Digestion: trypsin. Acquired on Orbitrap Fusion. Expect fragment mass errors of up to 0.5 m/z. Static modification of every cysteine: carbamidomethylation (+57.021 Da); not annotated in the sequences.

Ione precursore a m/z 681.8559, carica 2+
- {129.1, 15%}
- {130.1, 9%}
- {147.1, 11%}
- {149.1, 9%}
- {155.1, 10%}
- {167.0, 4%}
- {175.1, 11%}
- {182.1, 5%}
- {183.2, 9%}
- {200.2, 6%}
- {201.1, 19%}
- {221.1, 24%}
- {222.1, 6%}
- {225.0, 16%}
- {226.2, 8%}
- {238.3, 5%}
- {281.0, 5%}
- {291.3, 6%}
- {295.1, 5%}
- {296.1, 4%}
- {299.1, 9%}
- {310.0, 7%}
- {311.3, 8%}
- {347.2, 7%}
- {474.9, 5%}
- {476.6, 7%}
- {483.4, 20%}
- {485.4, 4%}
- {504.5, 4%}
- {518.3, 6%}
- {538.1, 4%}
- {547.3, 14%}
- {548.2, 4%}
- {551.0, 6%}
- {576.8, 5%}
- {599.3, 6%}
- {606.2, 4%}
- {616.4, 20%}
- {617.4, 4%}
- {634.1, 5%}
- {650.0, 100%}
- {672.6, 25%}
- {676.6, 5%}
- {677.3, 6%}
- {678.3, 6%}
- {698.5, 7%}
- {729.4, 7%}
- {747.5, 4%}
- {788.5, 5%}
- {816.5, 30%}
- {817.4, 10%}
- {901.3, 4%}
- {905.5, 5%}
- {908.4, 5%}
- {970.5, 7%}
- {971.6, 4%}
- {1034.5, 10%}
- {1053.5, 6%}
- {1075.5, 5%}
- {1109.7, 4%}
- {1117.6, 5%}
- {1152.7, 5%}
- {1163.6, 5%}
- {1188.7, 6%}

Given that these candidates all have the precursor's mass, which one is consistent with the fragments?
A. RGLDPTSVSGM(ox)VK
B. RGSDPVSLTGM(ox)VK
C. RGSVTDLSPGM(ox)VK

C, RGSVTDLSPGM(ox)VK. Matched b and y fragment ions: 5 for A, 5 for B and 10 for C.

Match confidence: secure, 99%
Interpreted peaks: 129.1 a1 or y1-H2O; 147.1 y1; 483.4 b5-H2O; 547.3 y5; 548.2 y5 13C; 599.3 b6-NH3; 616.4 b6; 747.5 y7; 788.5 a8; 816.5 b8; 817.4 b8 13C; 970.5 b10; 971.6 b10 13C; 1117.6 b11